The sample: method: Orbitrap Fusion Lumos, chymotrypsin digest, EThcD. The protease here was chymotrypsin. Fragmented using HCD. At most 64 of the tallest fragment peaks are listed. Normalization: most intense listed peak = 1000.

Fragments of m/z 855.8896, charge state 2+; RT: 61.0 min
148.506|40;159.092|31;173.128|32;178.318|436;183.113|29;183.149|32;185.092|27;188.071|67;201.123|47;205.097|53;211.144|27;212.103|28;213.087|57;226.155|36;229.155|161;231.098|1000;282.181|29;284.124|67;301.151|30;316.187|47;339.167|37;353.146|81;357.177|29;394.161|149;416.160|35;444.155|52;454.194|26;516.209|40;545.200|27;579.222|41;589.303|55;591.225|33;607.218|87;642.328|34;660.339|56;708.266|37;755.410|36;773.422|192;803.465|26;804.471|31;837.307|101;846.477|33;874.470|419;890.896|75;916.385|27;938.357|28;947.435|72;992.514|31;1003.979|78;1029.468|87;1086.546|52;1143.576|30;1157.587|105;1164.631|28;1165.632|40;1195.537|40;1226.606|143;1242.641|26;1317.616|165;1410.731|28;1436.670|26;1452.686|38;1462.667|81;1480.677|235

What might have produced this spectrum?
KMVETALTPDAC[Carbamidomethyl]YPD - almost certain, 99%

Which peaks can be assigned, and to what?
213.087 [y2-H2O], 231.098 [y2], 284.124 [PDA internal], 394.161 [y3], 444.155 [PDAC[Carbamidomethyl] internal], 589.303 [b5], 607.218 [y5-H2O], 642.328 [b6-H2O], 660.339 [b6], 755.410 [b7-H2O], 773.422 [b7], 837.307 [y7], 846.477 [a8], 874.470 [b8], 938.357 [y8], 1086.546 [b10], 1157.587 [b11], 1317.616 [b12], 1452.686 [a13], 1462.667 [b13-H2O], 1480.677 [b13]

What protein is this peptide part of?
Immunoglobulin J chain (JCHAIN, P01591), residues 145 to 159.

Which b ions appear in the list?
b5, b6, b7, b8, b10, b11, b12 and b13.